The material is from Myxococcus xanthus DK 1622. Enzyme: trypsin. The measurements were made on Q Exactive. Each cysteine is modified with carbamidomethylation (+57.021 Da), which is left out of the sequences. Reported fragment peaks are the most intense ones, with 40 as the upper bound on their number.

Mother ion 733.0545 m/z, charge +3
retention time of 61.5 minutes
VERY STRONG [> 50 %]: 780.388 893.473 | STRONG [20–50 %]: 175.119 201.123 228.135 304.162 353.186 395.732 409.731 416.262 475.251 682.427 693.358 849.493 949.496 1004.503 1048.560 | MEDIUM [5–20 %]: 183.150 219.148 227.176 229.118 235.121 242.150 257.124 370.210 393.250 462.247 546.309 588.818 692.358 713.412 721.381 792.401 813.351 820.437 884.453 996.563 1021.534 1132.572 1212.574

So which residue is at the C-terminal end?
Residue: lysine (K).

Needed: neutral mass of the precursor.
Mass (neutral) 2196.142 Da, computed as (m/z − 1.00728) × 3.

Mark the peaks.
y3 (393.250); y6 (693.358); y7 (780.388); y8 (893.473); y9 (1021.534); b2 (229.118); b6 2+ (353.186); b7 2+ (409.731); b8 (949.496); b8 2+ (475.251); b9 (1048.560); b10 2+ (588.818); y9-NH3 (1004.503); y10-NH3 (1132.572); a2 (201.123); internal NI (228.135); internal PH (235.121); internal QL (242.150); internal QQ (257.124); internal QQL (370.210); internal PHNI (462.247); internal PHNIMV (692.358)

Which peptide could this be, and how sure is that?
DLKPHNIMVQQLSGQDFVK
Certainty: confident, 99%

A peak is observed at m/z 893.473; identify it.
m/z 893.473: y8, the last 8 residues (LSGQDFVK), charge 1+.